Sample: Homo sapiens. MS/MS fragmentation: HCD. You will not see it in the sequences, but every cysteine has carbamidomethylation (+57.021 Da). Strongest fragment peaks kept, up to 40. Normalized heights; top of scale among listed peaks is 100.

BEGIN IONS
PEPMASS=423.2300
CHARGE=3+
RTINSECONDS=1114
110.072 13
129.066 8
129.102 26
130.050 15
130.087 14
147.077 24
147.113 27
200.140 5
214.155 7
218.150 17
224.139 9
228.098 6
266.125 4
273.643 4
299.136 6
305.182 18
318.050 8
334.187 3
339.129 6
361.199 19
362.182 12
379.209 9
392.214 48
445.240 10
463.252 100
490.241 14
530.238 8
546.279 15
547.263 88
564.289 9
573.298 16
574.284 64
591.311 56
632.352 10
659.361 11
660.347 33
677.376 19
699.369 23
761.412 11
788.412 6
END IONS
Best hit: QIHQGLQASSAK, 99%
Modifications: none
Formula: C53H90N18O18
Calculated mass: 1266.6680 Da
Bond coverage: 9 of 11
Species: Homo sapiens
Precursor neutral mass: 1266.668 Da
Stretches of unproven order: Q1-H3
Matched peaks: 110.072 -> immonium H, 129.102 -> y1-H2O, 130.087 -> y1-NH3, 147.113 -> y1, 200.140 -> y2-H2O, 214.155 -> a2, 218.150 -> y2, 224.139 -> b2-H2O, 266.125 -> int. HQ, 273.643 -> b5-H2O²⁺, 305.182 -> y3, 361.199 -> b3-H2O, 362.182 -> b3-NH3, 379.209 -> b3, 392.214 -> y4, 445.240 -> y9²⁺, 463.252 -> y5, 490.241 -> b4-NH3, 546.279 -> b5-H2O, 547.263 -> b5-NH3, 564.289 -> b5, 573.298 -> y6-H2O, 574.284 -> y6-NH3, 591.311 -> y6, 659.361 -> b6-H2O, 660.347 -> b6-NH3, 677.376 -> b6, 761.412 -> y8, 788.412 -> b7-NH3